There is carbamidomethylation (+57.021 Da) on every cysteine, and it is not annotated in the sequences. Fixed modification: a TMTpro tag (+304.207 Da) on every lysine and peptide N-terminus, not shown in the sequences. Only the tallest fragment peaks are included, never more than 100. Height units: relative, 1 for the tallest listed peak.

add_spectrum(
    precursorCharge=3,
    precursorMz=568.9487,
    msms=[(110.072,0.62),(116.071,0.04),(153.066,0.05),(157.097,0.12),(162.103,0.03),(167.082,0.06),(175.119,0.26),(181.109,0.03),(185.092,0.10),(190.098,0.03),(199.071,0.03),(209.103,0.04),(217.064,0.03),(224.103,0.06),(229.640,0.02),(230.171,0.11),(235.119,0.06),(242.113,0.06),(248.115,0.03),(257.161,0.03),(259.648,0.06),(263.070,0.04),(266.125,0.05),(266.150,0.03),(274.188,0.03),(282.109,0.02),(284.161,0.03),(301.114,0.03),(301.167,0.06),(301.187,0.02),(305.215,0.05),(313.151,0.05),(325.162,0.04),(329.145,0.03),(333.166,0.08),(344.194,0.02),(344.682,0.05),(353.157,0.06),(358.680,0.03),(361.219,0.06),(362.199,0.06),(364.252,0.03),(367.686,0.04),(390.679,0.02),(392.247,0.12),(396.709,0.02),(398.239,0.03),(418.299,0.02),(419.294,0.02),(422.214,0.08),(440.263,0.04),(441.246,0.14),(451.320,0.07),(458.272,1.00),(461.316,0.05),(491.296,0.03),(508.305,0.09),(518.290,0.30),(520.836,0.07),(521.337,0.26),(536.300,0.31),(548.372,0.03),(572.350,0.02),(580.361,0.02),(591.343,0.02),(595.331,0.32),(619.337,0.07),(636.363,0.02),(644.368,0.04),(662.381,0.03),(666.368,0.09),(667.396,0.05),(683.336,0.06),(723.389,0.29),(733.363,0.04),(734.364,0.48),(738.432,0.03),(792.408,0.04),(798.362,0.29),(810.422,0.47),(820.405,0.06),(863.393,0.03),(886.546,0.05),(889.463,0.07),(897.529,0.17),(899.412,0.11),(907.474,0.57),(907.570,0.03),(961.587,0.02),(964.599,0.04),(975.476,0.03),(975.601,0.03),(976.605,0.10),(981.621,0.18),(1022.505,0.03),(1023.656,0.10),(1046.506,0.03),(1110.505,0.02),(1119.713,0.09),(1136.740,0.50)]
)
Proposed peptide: SGSM[Oxidation]DPSGAHPSVR - 99%
Mass error: +1.2 ppm
Intensity explained: 68%
Backbone bonds with an ion: 12 of 13
Protein's organism: Homo sapiens
Observed mass: 1703.824 Da
Order taken from the database: G2-S3
Peak assignments:
mz,ion
110.07,H immonium
157.10,internal PS-CO
167.08,internal PS-H2O
175.12,y1
181.11,internal AH-CO
185.09,internal PS
209.10,internal AH
224.10,internal PSG-H2O
229.64,y4++
235.12,internal HP
242.11,internal PSG
257.16,y2-NH3
263.07,internal M[Oxidation]D
266.13,internal GAH
266.15,internal PSV-H2O
274.19,y2
284.16,internal PSV
305.22,intact tag
313.15,internal PSGA
344.19,y3-NH3
353.16,internal SGAH
361.22,y3
362.20,y7++
364.25,a1
392.25,b1
396.71,y8-H2O++
440.26,y4-H2O
441.25,y4-NH3
458.27,y4
508.31,a3
518.29,b3-H2O
536.30,b3
595.33,y5
619.34,b4-CH4SO
666.37,y6
683.34,b4
723.39,y7
734.36,b5-CH4SO
792.41,y8-H2O
798.36,b5
810.42,y8
889.46,y9-H2O
907.47,y9
975.48,b8-CH4SO
1022.51,y10
1046.51,b9-CH4SO
1110.51,b9

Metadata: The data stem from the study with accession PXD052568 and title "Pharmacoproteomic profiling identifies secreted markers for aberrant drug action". The sample derives from Homo sapiens. Secretome or cell samples prepared by SP3 with trypsin/LysC digestion, TMT or TMTpro labelling, and high-pH reversed-phase fractionation. Nano-LC C18 (50 cm) separation, data-dependent HCD on Q Exactive or Orbitrap Fusion Lumos. Recorded for this sample: strain: HepaRG. The sample was digested using trypsin.